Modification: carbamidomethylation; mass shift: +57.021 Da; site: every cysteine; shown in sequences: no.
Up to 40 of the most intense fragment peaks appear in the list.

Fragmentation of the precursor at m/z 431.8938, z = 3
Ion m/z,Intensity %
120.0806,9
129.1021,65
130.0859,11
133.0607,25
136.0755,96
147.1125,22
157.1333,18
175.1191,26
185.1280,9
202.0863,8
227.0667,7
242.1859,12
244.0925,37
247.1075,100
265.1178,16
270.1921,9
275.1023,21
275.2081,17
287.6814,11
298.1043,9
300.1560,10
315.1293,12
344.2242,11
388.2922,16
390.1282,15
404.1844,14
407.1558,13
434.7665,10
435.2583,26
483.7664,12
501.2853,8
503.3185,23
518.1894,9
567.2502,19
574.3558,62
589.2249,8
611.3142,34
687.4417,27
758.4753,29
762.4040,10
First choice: EYDQALADLKK [99%]
Modifications: none
Precursor error: -1.3 ppm
Bond coverage: 8 of 10
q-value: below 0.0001
Stretches of unproven order: E1-Y2, D3-Q4
Marked peaks:
y1-H2O+: 129.10
y1-NH3+: 130.09
imm Y: 136.08
y1+: 147.11
internal-AL-CO: 157.13
internal-AL: 185.13
internal-LK: 242.19
internal-DQ: 244.09
a2+: 265.12
b2-H2O+: 275.10
y2+: 275.21
y5++: 287.68
internal-LAD: 300.16
internal-DQA: 315.13
y6++: 344.22
y3+: 388.29
b3-H2O+: 390.13
internal-YDQ: 407.16
y8-H2O++: 434.77
y8-NH3++: 435.26
y9++: 501.29
y4+: 503.32
b4-H2O+: 518.19
y5+: 574.36
b5-H2O+: 589.22
y6+: 687.44
y7+: 758.48

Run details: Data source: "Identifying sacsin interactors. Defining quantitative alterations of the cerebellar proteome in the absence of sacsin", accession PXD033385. Organisms in this study: Homo sapiens and Mus musculus. The enzyme used for digestion was trypsin. Fragmentation by HCD.